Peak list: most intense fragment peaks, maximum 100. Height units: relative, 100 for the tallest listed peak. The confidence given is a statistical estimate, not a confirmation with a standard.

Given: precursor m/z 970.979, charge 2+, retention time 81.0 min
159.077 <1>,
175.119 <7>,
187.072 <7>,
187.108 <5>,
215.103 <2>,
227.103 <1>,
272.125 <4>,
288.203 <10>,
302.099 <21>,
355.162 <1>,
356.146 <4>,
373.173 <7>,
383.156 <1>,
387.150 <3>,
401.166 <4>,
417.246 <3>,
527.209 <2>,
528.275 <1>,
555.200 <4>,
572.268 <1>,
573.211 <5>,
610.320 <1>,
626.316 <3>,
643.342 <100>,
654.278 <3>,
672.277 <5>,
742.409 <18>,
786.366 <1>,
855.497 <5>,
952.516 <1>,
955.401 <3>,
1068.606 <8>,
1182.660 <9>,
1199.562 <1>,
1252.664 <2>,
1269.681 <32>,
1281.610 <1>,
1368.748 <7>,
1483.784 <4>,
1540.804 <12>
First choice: GEDVGDVSNVNLVPEELR
Assignment confidence: high, 99%
Calculated monoisotopic mass: 1939.9487 Da
Cleavages seen: 14 of 17
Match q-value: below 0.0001
Protein match: Valine--tRNA ligase (valS, A1B4H8)
Precursor neutral mass: 1939.943 Da
Residues the ladder does not order: G1-E2, V10-N11, P14-E15
Ion assignments: 159.077 = a2; 175.119 = y1; 187.072 = b2; 187.108 = int. VS; 215.103 = int. DV; 227.103 = int. PE; 272.125 = int. DVG; 288.203 = y2; 302.099 = b3; 356.146 = int. PEE; 373.173 = a4; 383.156 = b4-H2O; 387.150 = int. DVGD; 401.166 = b4; 417.246 = y3; 528.275 = y4-H2O; 555.200 = b6-H2O; 573.211 = b6; 626.316 = y5-NH3; 643.342 = y5; 654.278 = b7-H2O; 672.277 = b7; 742.409 = y6; 855.497 = y7; 952.516 = y8-NH3; 955.401 = b10-NH3; 1068.606 = y9; 1182.660 = y10; 1199.562 = b12; 1252.664 = y11-NH3; 1269.681 = y11; 1281.610 = b13-NH3; 1368.748 = y12; 1483.784 = y13; 1540.804 = y14

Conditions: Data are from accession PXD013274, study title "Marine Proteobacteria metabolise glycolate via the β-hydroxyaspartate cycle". Source species: Paracoccus denitrificans PD1222. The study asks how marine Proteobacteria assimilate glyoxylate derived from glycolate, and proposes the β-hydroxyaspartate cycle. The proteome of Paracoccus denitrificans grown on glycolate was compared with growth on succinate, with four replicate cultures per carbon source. Sample conditions: strain: PD1222; material: cells; time: mid-exponential phase; extract: SDS lysate, tryptic peptides (SP3). Digestion was done with trypsin. MS used: Q Exactive.